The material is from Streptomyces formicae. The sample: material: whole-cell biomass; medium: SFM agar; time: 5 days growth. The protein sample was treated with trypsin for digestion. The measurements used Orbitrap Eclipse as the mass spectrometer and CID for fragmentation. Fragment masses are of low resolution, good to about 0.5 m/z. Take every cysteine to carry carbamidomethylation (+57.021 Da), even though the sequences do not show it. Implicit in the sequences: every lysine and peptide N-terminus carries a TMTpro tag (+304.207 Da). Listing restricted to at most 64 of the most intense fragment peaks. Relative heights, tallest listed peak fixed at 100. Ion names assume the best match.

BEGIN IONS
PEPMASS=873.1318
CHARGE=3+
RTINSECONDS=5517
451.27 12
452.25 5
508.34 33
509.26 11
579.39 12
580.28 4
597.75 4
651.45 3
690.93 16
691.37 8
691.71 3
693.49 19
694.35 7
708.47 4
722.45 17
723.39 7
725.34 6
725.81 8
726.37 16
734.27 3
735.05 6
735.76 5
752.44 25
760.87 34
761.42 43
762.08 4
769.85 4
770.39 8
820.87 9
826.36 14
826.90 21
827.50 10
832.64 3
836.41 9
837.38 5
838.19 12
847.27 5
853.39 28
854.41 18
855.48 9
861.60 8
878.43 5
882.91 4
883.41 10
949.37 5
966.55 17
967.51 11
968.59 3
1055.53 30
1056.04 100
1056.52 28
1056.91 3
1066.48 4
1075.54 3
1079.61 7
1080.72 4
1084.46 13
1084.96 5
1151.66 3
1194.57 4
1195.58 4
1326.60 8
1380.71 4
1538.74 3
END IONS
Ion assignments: 451.27 [y1+ +K]; 508.34 [y2+ +G]; 579.39 [y3+ +A]; 693.49 [y4+ +N]; 853.39 [y5+ +C]; 1079.61 [y7+ +LL]; 651.45 [b4+]; 722.45 [b5+ +A]; 1194.57 [b9+]; 1380.71 [b11+ +DA]; 690.93 [b11++]; 1538.74 [b13+ +SA]; 769.85 [b13++]; 883.41 [b15++ +LL]; 1055.53 [b18++ +CNA]; 1084.46 [b19++ +G]; 836.41 [y5-NH3+]; 725.34 [b12-H2O++]; 760.87 [b13-H2O++]; 826.36 [y13++ or b14++]; 966.55 [y6+ or b7+]; 452.25 [y1+ M+1]; 509.26 [y2+ M+1]; 580.28 [y3+ M+1]; 694.35 [y4+ M+1]; 723.39 [b5+ M+1]; 837.38 [y5-NH3+ M+1]; 854.41 [y5+ M+1]; 1080.72 [y7+ M+1]
ID: STTGAPFDLDASALLCNAGK
Match probability: 0.99
Not ruled out: none in contention
Molecular formula: C101[13C]14H187N25[15N]4O37S
Calculated mass: 2616.3714 Da
Intensity explained: 47%
Bond coverage: 10 of 19
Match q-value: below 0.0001
Organism: Streptomyces formicae
Order not fixed by the main ion series: S1-G4, P6-L9, D10-A11, S12-A13